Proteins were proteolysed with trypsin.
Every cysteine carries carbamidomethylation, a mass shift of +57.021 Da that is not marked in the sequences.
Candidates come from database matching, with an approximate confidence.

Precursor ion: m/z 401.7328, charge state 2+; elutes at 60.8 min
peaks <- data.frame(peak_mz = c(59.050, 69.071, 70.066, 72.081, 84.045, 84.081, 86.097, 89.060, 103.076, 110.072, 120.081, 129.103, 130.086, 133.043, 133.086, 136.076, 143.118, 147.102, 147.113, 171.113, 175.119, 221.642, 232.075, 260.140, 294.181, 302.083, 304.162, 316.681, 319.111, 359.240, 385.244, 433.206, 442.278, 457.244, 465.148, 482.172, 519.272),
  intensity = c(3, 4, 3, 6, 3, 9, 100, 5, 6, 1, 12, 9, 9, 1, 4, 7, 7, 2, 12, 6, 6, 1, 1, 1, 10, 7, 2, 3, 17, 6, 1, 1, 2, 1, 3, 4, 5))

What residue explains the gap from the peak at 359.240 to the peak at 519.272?
The peaks are 160.032 apart, matching cysteine (C) with carbamidomethylation with residue mass 160.031.

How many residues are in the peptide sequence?
Number of residues: 7.

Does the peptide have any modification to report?
No, none to report.

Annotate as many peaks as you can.
175.12 [y1 +R], 359.24 [y3 +AI], 519.27 [y4 +C], 260.14 [y4++], 316.68 [y5++ +L], 171.11 [b2 +IG], 143.12 [a2], 232.08 [internal CA], 86.10 [Imm-L/I], 133.04 [Imm-C(cam)]

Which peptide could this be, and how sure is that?
IGLCAIR (strong)

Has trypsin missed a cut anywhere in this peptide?
None present.

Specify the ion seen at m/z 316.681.
m/z 316.681 is labelled y5++, which refers to the last 5 residues (LCAIR), charge 2+.